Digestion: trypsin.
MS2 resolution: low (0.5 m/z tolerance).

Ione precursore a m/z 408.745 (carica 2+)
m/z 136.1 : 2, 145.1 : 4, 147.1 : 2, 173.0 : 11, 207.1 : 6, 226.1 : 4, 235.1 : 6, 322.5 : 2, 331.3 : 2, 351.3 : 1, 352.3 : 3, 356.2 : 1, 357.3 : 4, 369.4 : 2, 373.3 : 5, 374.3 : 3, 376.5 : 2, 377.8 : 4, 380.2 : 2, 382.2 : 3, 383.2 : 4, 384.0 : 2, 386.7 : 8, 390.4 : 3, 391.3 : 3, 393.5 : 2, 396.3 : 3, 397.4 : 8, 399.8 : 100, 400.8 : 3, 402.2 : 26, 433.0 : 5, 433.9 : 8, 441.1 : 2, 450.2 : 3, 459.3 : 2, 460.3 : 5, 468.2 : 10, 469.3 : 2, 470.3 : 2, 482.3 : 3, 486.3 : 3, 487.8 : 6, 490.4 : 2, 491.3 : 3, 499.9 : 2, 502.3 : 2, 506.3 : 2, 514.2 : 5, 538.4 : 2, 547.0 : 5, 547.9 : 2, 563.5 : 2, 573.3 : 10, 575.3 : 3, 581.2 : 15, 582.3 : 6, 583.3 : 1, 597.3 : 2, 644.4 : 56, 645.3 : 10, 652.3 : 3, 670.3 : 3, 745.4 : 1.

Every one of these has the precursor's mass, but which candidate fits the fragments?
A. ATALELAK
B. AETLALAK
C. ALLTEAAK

A fits best.

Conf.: confident, 99%
Explained peaks:
precursor-H2O++: 399.8
y6: 644.4
b6-H2O: 581.2
b2: 173.0
y5: 573.3
y6 iso1: 645.3
b5-H2O: 468.2
b6-H2O iso1: 582.3
y4: 460.3
a2: 145.1
b3-H2O: 226.1
b4: 357.3
b7: 670.3
b7-H2O: 652.3
b5: 486.3
y1: 147.1
b5-H2O iso1: 469.3